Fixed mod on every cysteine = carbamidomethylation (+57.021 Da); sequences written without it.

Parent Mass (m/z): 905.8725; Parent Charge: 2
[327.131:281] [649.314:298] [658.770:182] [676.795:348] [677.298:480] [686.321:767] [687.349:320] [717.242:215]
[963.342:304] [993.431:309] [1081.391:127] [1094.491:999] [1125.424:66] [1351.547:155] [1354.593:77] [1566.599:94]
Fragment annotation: 686.321 is y5, 993.431 is y8 +GSY, 1094.491 is y9 +T, 1351.547 is y11 +PC, 717.242 is b6, 1125.424 is b10, 327.131 is b3-H2O
Proposed peptide: ESQDPCTGSYYYNAR, 90%
Monoisotopic mass: 1809.7264 Da; Intensity explained: 56%; Cleavages seen: 4 of 14; Protein match: Alpha-2-macroglobulin domain protein (SAMN05444388_101405, A0A1M5GGP9); Location: 547-561; Protein's organism: Flavobacterium johnsoniae; Neutral mass: 1809.730 Da

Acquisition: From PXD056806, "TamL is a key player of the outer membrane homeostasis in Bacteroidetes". The sample was obtained from Flavobacterium johnsoniae. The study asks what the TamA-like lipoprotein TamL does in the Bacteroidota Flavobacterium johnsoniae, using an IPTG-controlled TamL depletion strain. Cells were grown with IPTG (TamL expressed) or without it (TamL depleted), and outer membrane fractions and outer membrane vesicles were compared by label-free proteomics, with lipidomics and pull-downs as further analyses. Conditions of this sample: medium: CYE medium. Protein digestion was performed with trypsin. Source instrument: timsTOF Pro.